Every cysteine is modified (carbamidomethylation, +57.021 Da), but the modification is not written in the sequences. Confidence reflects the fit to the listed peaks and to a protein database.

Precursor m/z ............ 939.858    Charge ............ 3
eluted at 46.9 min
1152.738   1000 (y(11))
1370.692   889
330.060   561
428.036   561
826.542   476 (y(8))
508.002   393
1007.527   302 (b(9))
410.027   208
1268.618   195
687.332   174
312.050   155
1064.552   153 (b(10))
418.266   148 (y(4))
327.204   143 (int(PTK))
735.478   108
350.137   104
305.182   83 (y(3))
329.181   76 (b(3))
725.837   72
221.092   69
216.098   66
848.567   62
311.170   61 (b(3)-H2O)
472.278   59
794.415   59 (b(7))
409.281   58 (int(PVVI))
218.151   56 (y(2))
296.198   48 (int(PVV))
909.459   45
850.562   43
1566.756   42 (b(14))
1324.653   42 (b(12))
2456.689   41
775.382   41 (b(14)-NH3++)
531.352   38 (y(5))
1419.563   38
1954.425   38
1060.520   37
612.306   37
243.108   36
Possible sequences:
#1 ISQVQTHNVGPYQNVPTKPVVILSAK (prob. 0.90)
Modifications: none; Theoretical neutral mass: 2816.5549 Da; Matched intensity: 41%; Backbone bonds with an ion: 12 of 25; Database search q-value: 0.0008

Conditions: Enzymatic digestion was performed using trypsin.